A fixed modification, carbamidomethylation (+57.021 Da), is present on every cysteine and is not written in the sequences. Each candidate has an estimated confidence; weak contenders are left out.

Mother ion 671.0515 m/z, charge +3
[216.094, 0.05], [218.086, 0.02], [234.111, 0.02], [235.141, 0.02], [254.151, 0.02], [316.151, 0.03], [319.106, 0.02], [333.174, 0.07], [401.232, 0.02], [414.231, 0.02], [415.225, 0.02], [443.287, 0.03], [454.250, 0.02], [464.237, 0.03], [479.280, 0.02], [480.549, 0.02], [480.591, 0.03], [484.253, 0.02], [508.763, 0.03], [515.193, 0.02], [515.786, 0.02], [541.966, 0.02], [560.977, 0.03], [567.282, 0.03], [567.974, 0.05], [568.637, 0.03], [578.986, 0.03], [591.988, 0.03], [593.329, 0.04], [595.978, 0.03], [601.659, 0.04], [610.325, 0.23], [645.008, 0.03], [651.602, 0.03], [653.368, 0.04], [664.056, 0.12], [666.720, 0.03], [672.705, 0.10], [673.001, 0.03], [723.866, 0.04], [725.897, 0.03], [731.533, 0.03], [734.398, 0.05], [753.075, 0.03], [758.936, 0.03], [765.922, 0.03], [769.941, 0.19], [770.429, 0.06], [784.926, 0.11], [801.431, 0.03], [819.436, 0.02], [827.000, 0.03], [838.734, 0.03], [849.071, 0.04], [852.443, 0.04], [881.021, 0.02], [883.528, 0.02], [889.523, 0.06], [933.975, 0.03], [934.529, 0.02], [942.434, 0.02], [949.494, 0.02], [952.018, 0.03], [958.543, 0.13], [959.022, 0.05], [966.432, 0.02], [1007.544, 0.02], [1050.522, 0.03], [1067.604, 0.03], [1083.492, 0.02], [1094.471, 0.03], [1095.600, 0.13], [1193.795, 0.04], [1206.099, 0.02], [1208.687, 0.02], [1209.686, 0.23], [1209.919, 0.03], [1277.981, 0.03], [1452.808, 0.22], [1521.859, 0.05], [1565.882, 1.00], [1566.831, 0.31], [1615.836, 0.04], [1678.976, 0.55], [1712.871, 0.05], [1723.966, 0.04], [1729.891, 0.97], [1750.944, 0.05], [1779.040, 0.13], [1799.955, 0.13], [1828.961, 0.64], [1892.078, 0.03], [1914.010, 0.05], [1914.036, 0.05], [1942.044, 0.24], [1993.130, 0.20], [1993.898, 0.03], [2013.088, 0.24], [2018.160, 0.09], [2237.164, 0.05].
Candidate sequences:
1) RPPPPNSVIHLPFIIVNT [almost certain]
PTMs: none; Elemental formula: C95H151N25O23; Backbone bonds with an ion: 9 of 17; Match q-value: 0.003; Protein: Transcription factor Dp-1 (Tfdp1, Q08639); Residues: 249-266; Termini: one end was not made by the enzyme; Order not fixed by the main ion series: R1-I9
Marked peaks:
| m/z | ion |
|---|---|
| 216.094 | y2-H2O |
| 234.111 | y2 |
| 316.151 | y3-NH3 |
| 333.174 | y3 |
| 414.231 | b8-H2O^2+ |
| 653.368 | b12^2+ |
| 881.021 | b16-NH3^2+ |
| 889.523 | b16^2+ |
| 958.543 | b9 |
| 1067.604 | a10 |
| 1095.600 | b10 |
| 1208.687 | b11 |
| 1452.808 | b13 |
| 1565.882 | b14 |
| 1678.976 | b15 |
| 1892.078 | b17 |

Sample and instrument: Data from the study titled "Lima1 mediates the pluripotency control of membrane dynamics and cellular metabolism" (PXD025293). Sample: Mus musculus. Recorded for this sample: treatment: proximity-dependent biotinylation of Lima1 interactors; extract: anti-biotin antibody enrichment of biotinylated peptides. Digest: trypsin. MS/MS acquired on timsTOF Pro. Note that fragments of known charge are reported as if singly charged.